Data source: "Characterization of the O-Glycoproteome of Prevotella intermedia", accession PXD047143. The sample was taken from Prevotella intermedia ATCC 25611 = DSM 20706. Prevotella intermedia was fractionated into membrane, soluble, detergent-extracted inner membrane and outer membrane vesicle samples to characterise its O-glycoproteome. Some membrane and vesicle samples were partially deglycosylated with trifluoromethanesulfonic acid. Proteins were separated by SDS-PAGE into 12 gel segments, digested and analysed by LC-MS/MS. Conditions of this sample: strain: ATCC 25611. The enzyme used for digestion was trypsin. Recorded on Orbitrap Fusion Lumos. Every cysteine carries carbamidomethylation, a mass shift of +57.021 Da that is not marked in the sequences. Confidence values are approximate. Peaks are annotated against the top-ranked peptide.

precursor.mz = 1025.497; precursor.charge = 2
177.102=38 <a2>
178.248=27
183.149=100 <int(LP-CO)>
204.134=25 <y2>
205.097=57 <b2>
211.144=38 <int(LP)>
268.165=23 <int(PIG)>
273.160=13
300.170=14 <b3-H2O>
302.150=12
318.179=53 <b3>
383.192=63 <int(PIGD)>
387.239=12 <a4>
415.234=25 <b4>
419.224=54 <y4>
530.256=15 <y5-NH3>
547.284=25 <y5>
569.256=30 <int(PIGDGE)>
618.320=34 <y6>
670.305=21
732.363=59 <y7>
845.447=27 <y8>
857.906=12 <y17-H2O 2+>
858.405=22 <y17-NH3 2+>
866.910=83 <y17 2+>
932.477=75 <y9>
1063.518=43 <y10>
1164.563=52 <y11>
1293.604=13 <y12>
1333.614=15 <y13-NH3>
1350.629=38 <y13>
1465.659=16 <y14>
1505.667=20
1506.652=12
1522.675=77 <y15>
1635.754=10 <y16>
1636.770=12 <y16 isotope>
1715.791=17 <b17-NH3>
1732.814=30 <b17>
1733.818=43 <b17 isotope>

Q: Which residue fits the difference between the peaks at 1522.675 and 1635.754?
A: They sit 113.079 apart, and that matches leucine or isoleucine (L/I) (residue mass 113.084).

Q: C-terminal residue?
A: Lysine [K].

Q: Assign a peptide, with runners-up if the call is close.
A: GFLPIGDGETMSLNAQTNGK - 0.99